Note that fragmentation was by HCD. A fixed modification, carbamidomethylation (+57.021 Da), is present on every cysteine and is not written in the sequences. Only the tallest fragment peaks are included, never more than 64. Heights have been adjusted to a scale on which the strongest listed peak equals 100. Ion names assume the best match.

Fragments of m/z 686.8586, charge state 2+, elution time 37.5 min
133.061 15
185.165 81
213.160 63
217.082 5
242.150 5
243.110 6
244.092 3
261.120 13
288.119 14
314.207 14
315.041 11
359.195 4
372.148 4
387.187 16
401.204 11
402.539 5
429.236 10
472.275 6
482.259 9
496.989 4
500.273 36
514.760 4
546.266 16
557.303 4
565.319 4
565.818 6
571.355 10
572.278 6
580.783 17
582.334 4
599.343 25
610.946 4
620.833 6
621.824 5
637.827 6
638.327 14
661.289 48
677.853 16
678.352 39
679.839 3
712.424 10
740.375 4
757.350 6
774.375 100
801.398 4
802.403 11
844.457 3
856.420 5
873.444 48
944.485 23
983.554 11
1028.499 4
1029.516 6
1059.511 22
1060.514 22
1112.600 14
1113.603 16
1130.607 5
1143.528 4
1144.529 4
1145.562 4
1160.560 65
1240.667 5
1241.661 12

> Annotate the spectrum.
133.061	y1
261.120	y2
546.266	y4
661.289	y5
774.375	y6
873.444	y7
944.485	y8
1059.511	y9
1160.560	y10
580.783	y10(2+)
213.160	b2
314.207	b3
429.236	b4
500.273	b5
599.343	b6
712.424	b7
983.554	b9
1112.600	b10
1240.667	b11
620.833	b11(2+)
243.110	y2-18
244.092	y2-17
372.148	y3-18
757.350	y6-17
856.420	y7-17
1143.528	y10-17
482.259	b5-18
185.165	a2
472.275	a5
677.853	prec-18(2+)
678.352	prec-17(2+)
217.082	TD internal
288.119	TDA internal
387.187	VTDA internal
1060.514	y9+i
1113.603	b10+i
1144.529	y10-17+i

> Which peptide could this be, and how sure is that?
1. LVTDAVLDREQN	99%

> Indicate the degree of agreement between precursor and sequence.
m/z (calc) = 686.8570; error = +2.4 ppm.